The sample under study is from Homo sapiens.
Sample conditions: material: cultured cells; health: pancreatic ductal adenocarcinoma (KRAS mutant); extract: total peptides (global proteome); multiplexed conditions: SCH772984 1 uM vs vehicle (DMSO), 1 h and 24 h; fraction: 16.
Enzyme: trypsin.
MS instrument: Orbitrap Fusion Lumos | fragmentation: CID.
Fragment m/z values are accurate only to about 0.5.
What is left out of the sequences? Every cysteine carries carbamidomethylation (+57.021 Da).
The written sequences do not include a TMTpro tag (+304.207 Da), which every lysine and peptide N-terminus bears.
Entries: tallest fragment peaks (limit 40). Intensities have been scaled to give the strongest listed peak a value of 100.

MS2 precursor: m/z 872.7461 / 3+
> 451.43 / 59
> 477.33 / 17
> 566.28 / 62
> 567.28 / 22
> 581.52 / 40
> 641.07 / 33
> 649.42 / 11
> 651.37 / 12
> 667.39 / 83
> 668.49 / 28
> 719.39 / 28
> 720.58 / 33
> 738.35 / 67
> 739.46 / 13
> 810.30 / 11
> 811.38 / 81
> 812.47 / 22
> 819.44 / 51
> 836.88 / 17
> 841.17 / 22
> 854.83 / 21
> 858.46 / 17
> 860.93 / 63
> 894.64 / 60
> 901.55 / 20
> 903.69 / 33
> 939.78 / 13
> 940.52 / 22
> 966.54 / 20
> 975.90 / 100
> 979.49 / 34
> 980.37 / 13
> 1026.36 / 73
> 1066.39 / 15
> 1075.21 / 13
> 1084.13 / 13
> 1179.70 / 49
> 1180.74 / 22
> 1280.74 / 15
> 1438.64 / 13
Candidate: TASSCPASLTCDCYATDK, probability 0.99
Theoretical neutral mass: 2615.2163 Da
Mass error: +0.1 ppm
Backbone bonds with an ion: 13 of 17
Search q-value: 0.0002
Species: Homo sapiens
Observed mass: 2615.216 Da
Order not shown by the fragments: T1-A2, C11-C13
Matched peaks: y1 = 451.43; b2 = 477.33; y2 = 566.28; y2 isotope = 567.28; b9-18^2 = 581.52; b10^2 = 641.07; y3-18 = 649.42; b4 = 651.37; y3 = 667.39; y3 isotope = 668.49; y9^2 = 719.39; y4 = 738.35; y4 isotope = 739.46; b5 = 811.38; b5 isotope = 812.47; y11^2 = 819.44; y12^2 = 854.83; b13^2 = 858.46; y5 = 901.55; y13^2 = 903.69; b14^2 = 939.78; b15-18^2 = 966.54; b15^2 = 975.90; b7 = 979.49; b7 isotope = 980.37; b16^2 = 1026.36; b8 = 1066.39; b9 = 1179.70; b9 isotope = 1180.74; b10 = 1280.74